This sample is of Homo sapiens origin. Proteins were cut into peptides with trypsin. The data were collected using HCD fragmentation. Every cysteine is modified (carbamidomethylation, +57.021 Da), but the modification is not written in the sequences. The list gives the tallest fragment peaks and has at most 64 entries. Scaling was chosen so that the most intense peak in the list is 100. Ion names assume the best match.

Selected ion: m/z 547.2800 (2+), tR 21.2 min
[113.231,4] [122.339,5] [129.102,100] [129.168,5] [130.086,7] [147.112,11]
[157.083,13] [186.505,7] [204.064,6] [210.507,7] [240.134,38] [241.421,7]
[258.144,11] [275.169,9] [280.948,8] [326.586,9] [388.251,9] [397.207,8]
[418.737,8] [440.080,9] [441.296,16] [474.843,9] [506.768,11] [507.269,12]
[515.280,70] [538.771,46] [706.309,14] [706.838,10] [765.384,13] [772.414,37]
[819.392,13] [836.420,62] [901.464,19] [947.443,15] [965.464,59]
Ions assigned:
- y1-H2O+, 129.102
- y1-NH3+, 130.086
- y1+, 147.112
- b2-H2O+, 240.134
- b2+, 258.144
- y2+, 275.169
- y3+, 388.251
- precursor-CH4SO++, 515.280
- precursor-NH3++, 538.771
- b6+, 706.309
- y6+, 765.384
- y7-CH4SO+, 772.414
- b7+, 819.392
- y7+, 836.420
- y8-CH4SO+, 901.464
- b8+, 947.443
- y8+, 965.464
Candidate: KEATEM(+15.99)LQK (99%)
Modified residues: oxidation on M6 | Chemical formula: C45H80N12O17S | Share of listed intensity explained: 78% | Source protein: Signal-transducing adaptor protein 1 (STAP1, Q9ULZ2) | Position in protein: 185-193